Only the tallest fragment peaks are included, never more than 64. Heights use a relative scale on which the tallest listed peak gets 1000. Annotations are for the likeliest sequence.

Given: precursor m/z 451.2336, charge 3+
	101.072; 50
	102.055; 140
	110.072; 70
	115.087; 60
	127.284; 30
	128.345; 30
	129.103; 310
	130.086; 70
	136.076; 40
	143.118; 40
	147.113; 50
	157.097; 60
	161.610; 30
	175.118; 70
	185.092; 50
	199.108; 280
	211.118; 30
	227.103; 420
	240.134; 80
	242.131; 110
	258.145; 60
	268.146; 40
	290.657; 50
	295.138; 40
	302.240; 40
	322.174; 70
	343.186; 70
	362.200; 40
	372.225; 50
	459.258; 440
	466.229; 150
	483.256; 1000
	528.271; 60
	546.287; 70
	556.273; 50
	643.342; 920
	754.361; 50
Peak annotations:
y1	147.11
y3	362.20
y4	459.26
y5	546.29
y6	643.34
y6²⁺	322.17
b2	258.15
b4	483.26
b4²⁺	242.13
b5²⁺	290.66
y1-H2O	129.10
y1-NH3	130.09
y5-H2O	528.27
b2-H2O	240.13
b4-NH3	466.23
int(PS-CO)	157.10
int(PS)	185.09
int(EP-CO)	199.11
int(EP)	227.10
imm. Q	101.07
imm. E	102.06
Proposed peptides:
- KEPQPEPSPSQK | 99%
Molecular formula: C58H94N16O21
Explained intensity: 86%
Bonds covered: 8 of 11
Neutral mass: 1350.679 Da
Order not fixed by the main ion series: K1-E2, P3-Q4, S10-Q11

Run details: The sample was prepared from Mus musculus. The sample: material: brain. The peptides come from proteins digested with trypsin. Instrument for these spectra: Q Exactive.